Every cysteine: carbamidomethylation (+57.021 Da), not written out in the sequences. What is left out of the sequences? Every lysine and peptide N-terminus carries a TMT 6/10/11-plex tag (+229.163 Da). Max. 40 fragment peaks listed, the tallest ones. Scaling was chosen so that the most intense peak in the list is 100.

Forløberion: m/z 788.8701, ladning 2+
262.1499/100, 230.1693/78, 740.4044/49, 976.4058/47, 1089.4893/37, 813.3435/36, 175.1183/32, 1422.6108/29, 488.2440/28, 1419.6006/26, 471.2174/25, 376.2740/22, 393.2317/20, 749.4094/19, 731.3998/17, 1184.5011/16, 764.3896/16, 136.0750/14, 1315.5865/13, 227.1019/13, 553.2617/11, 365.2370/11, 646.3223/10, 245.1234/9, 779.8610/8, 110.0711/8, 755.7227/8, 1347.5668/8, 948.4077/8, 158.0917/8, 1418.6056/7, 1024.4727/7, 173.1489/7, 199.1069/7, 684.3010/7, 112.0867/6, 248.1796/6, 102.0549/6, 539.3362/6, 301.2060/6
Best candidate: YCMEYIPESR
Conf.: very high
Lower-ranked matches: none
Modifications: only the fixed ones; Formula: C66[13C]4H106N15[15N]O21S2; Mass error: -0.5 ppm; Matched intensity: 71%; Source protein: Histidine ammonia-lyase isoform X1 (hal, A0AC58IU14); Position in protein: 683-692; Species: Danio rerio; Stretches of unproven order: P7-E8
Annotated peaks: 175.1183 = y1; 262.1499 = y2; 488.2440 = y4; 764.3896 = y6; 1024.4727 = y8; 1184.5011 = y9; 393.2317 = b1; 553.2617 = b2; 684.3010 = b3; 813.3435 = b4; 976.4058 = b5; 1089.4893 = b6; 1315.5865 = b8; 158.0917 = y1-NH3; 245.1234 = y2-NH3; 471.2174 = y4-NH3; 365.2370 = a1; 948.4077 = a5; 779.8610 = p-H2O(2+); 199.1069 = int PE-CO; 227.1019 = int PE; 102.0549 = immonium E; 112.0867 = immonium R-NH3; 136.0750 = immonium Y; 230.1693 = intact tag

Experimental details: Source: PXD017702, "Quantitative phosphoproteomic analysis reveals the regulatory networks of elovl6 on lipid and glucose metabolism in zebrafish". Species sampled: Danio rerio. Liver lysis in 8 M urea, trypsin digestion, TMT labelling and pooling, high-pH reverse-phase fractionation into 6 fractions, IMAC phosphopeptide enrichment; nanoLC (EASY-nLC 1000) Q Exactive Plus DDA, HCD. Conditions of this sample: material: liver; extract: IMAC phosphopeptide enrichment; tmt mix: wild type and elovl6 knockout livers. Cleavage enzyme: trypsin. Fragmentation by HCD; spectra measured on Q Exactive Plus.